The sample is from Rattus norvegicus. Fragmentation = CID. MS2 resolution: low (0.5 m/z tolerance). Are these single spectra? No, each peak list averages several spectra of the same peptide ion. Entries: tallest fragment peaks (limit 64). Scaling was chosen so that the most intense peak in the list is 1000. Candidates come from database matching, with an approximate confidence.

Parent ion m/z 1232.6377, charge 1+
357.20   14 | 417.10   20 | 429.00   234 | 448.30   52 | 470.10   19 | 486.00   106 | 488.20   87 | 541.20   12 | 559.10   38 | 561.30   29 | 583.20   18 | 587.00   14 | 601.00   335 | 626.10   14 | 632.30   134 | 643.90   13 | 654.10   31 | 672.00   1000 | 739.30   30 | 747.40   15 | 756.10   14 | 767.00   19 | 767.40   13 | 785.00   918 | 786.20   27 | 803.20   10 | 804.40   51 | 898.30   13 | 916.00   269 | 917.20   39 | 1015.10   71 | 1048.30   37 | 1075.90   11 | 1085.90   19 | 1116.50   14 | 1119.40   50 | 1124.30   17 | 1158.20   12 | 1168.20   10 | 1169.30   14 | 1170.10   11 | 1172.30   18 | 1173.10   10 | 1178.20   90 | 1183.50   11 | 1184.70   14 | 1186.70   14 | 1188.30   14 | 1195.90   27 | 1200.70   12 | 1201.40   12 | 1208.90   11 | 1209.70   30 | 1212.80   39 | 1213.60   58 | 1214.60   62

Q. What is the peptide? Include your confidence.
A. {"[+42.0106]-AAMLGDAIMVAK": "near certain"}

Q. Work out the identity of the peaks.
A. 429.00 is b4 | 486.00 is b5 | 601.00 is b6 | 632.30 is y6 | 654.10 is b7-H2O | 672.00 is b7 | 785.00 is b8 | 916.00 is b9 | 1048.30 is y10 | 1119.40 is y11

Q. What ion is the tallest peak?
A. At m/z 672.00 the ion is b7, which denotes the first 7 residues (AAMLGDA), charge 1+.